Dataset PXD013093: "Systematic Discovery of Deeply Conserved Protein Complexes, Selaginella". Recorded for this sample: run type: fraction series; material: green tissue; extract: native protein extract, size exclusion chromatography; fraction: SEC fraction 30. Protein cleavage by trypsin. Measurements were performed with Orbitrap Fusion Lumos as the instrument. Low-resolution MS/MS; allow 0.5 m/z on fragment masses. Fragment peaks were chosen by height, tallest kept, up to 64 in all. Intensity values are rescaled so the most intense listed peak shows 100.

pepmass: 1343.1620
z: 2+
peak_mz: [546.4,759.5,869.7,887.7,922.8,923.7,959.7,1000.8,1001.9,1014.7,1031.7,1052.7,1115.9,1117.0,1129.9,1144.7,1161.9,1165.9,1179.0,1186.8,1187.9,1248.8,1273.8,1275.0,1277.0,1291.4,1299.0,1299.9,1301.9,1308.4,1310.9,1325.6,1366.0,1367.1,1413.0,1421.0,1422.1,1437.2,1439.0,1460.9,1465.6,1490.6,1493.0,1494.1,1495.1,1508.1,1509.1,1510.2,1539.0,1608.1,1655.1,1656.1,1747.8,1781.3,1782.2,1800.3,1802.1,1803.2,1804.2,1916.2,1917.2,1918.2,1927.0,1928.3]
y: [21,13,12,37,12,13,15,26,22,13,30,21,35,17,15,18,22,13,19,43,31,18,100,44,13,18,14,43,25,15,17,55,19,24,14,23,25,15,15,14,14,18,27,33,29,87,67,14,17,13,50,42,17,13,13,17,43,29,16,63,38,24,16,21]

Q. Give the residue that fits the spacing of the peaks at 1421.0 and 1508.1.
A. The separation is 87.1, consistent with serine (S) at residue mass 87.0.

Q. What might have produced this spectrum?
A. ATQQDILNFFSFSGEIQNVELER [99%]

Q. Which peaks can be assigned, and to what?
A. y4 at 546.4 | y6 at 759.5 | y7 at 887.7 | y8 at 1000.8 | y9 at 1129.9 | y10 at 1186.8 | y11 at 1273.8 | y12 at 1421.0 | y13 at 1508.1 | y14 at 1655.1 | y15 at 1802.1 | y16 at 1916.2 | b9 at 1031.7 | b12 at 1413.0 | b17 at 1927.0 | y7-H2O at 869.7 | b9-NH3 at 1014.7 | b10-NH3 at 1161.9 | b11-NH3 at 1248.8 | b14-H2O at 1539.0 | y10 isotope at 1187.9 | y11 isotope at 1275.0 | y12 isotope at 1422.1 | y13 isotope at 1509.1 | y14 isotope at 1656.1 | y15 isotope at 1803.2 | y16 isotope at 1917.2

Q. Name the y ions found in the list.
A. y4, y6, y7, y8, y9, y10, y11, y12, y13, y14, y15 and y16.

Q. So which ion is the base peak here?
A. The ion y11 gives the peak at m/z 1273.8; it corresponds to the last 11 residues (SGEIQNVELER), charge 1+.

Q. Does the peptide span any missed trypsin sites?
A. None present.